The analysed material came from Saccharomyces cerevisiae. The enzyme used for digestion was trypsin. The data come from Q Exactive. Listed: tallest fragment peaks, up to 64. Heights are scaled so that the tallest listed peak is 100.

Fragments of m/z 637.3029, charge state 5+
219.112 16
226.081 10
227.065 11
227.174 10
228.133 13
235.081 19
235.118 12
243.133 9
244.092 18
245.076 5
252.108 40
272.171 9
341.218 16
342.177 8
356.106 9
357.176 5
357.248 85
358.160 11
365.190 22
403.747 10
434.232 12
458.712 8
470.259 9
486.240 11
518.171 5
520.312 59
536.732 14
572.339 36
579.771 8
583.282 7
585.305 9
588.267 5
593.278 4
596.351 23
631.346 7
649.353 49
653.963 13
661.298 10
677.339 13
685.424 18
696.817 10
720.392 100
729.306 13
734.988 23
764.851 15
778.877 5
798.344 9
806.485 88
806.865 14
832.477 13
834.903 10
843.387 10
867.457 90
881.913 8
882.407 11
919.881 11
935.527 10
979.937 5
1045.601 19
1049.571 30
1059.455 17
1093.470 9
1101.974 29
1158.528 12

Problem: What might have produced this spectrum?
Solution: NHLHMSSHQLKNEESGEEDIFAEYPIK
Confidence in the match: 0.99

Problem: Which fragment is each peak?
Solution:
| m/z | ion |
|---|---|
| 357.25 | y3 |
| 520.31 | y4 |
| 649.35 | y5 |
| 720.39 | y6 |
| 867.46 | y7 |
| 434.23 | y7++ |
| 677.34 | y11++ |
| 252.11 | b2 |
| 365.19 | b3 |
| 536.73 | b9++ |
| 358.16 | b9+++ |
| 593.28 | b10++ |
| 778.88 | b13++ |
| 843.39 | b14++ |
| 979.94 | b17++ |
| 1101.97 | b19++ |
| 734.99 | b19+++ |
| 1158.53 | b20++ |
| 631.35 | y5-H2O |
| 235.08 | b2-NH3 |
| 1093.47 | b19-NH3++ |
| 219.11 | internal FA |
| 226.08 | internal NE-H2O |
| 227.07 | internal ED-H2O |
| 244.09 | internal NE |
| 245.08 | internal ED |

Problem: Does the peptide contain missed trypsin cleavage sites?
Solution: The number of missed sites is 1: after K11.

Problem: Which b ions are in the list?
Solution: b2, b3, b9, b10, b13, b14, b17, b19 and b20.

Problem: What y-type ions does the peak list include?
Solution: y3, y4, y5, y6, y7 and y11.

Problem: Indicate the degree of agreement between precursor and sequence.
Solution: Calculation gives m/z 637.3028, hence an error of +0.2 ppm.